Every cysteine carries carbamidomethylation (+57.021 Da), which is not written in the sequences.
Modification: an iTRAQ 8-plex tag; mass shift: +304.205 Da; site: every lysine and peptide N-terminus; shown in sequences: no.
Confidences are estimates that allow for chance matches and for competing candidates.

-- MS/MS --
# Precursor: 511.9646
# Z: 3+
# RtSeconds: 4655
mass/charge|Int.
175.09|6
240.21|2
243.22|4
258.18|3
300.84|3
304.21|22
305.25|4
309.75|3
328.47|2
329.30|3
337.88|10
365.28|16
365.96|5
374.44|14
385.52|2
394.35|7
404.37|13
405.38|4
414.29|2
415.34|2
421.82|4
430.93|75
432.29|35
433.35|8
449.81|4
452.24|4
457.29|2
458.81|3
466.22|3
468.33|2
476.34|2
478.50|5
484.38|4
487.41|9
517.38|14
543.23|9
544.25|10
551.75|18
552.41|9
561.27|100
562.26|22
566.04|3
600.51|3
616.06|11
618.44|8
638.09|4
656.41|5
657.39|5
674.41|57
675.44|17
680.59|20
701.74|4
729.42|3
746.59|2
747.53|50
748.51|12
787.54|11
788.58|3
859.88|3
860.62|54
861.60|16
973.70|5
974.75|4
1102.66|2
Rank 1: VLTELLEQER, probability 99%
Modifications: only the fixed ones
Elemental formula: C60[13C]7H116N17[15N]O22
Share of listed intensity explained: 87%
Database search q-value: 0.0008
Precursor neutral mass: 1532.872 Da
Order taken from the database: none
Explained peaks: 175.09 = y1, 304.21 = y2, 337.88 = y5++, 374.44 = b4++, 394.35 = y6++, 404.37 = b1, 405.38 = b1 isotope, 414.29 = y3-H2O, 415.34 = y3-NH3, 421.82 = b5-H2O++, 430.93 = b5++, 432.29 = y3, 433.35 = y3 isotope, 458.81 = y7++, 487.41 = b6++, 517.38 = b2, 543.23 = y4-H2O or b7-H2O++, 544.25 = y4-NH3, 551.75 = b7++, 561.27 = y4, 562.26 = y4 isotope, 566.04 = y9++, 600.51 = b3-H2O, 616.06 = b8++, 618.44 = b3, 656.41 = y5-H2O, 674.41 = y5, 675.44 = y5 isotope, 680.59 = b9++, 729.42 = b4-H2O, 747.53 = b4, 748.51 = b4 isotope, 787.54 = y6, 788.58 = y6 isotope, 860.62 = b5, 861.60 = b5 isotope, 973.70 = b6, 974.75 = b6 isotope, 1102.66 = b7

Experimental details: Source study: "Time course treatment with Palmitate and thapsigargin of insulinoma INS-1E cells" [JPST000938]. Source species: Rattus rattus. Conditions of this sample: material: INS-1E insulinoma cells; strain: INS-1E. The peptides result from digestion with trypsin. Setup: LTQ Orbitrap Velos, CID. Fragment m/z values are accurate only to about 0.5.